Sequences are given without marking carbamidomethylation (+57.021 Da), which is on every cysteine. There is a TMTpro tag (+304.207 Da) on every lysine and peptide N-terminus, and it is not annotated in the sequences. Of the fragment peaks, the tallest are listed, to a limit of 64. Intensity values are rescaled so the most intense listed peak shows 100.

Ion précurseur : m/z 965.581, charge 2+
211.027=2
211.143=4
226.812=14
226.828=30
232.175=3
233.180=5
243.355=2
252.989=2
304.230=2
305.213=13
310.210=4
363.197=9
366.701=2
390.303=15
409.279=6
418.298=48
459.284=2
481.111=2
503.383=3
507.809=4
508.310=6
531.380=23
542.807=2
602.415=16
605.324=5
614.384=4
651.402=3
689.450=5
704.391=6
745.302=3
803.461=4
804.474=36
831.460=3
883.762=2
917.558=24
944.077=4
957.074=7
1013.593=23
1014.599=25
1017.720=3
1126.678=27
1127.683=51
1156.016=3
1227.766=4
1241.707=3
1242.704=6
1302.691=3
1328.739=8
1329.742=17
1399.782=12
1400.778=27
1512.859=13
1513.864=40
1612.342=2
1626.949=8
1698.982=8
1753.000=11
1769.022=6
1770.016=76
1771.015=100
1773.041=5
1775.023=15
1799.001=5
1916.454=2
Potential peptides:
1) LLASDIPLVVIETSR: near certain, 99%
Modifications: only the fixed ones; Calculated mass: 1929.1471 Da; Backbone bonds with an ion: 10 of 14
Ions assigned: 211.143: IP internal, 305.213: whole tag, 310.210: PLV internal, 363.197: y3, 390.303: a1, 409.279: PLVV internal, 418.298: b1, 503.383: a2, 531.380: b2, 602.415: b3, 605.324: y5, 651.402: PLVVIE internal, 689.450: b4, 704.391: y6, 803.461: y7, 804.474: b5, 917.558: b6, 957.074: parent-17^2+, 1013.593: y9, 1014.599: y9 isotope, 1126.678: y10, 1241.707: y11, 1328.739: y12, 1399.782: y13, 1512.859: y14

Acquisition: The proteins underwent trypsin digestion. Instrument = Orbitrap Fusion Lumos.